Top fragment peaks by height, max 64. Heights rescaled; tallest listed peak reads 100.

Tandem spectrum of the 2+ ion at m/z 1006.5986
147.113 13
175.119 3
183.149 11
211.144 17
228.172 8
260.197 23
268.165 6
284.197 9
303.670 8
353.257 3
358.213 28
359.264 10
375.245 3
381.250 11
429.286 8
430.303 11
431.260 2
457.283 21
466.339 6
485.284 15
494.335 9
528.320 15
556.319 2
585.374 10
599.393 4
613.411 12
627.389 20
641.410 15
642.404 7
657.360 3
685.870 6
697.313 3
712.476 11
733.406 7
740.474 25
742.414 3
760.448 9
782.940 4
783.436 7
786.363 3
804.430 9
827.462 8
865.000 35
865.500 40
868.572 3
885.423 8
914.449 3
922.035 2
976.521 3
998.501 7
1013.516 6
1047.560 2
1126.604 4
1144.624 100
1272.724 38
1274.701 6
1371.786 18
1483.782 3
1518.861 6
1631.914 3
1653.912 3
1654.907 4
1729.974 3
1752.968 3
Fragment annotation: 147.113 y1; 260.197 y2; 359.264 y3; 430.303 y4; 760.448 y8; 976.521 y10; 1047.560 y11; 1144.624 y12; 1272.724 y13; 1371.786 y14; 1518.861 y15; 1631.914 y16; 865.000 y17²⁺; 284.197 b3; 381.250 b4; 494.335 b5; 641.410 b6; 740.474 b7; 868.572 b8; 742.414 b15²⁺; 1653.912 b17; 827.462 b17²⁺; 1752.968 b18; 1126.604 y12-H2O; 733.406 b15-H2O²⁺; 782.940 b16-H2O²⁺; 783.436 b16-NH3²⁺; 353.257 a4; 466.339 a5; 613.411 a6; 712.476 a7; 183.149 internal-LP-CO; 211.144 internal-LP; 228.172 internal-VK; 268.165 internal-GLP; 358.213 internal-PLF; 457.283 internal-PLFV; 585.374 internal-PLFVK; 865.500 y17²⁺ M+1; 1654.907 b17 M+1
Peptide candidates:
  LGLPLFVKPASEGSSVAVLK (99%)
Elemental formula: C94H158N22O26 | Precursor mass error: +5.4 ppm | Explained intensity: 79% | Cleavages seen: 14 of 19 | Observed mass: 2011.183 Da

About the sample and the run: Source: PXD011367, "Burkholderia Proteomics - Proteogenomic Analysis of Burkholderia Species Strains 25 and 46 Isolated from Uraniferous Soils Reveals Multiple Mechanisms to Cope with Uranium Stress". The sample material stems from Burkholderia sp. H5.7(2011). Peptides were generated by digestion with trypsin. These spectra were measured on Q Exactive.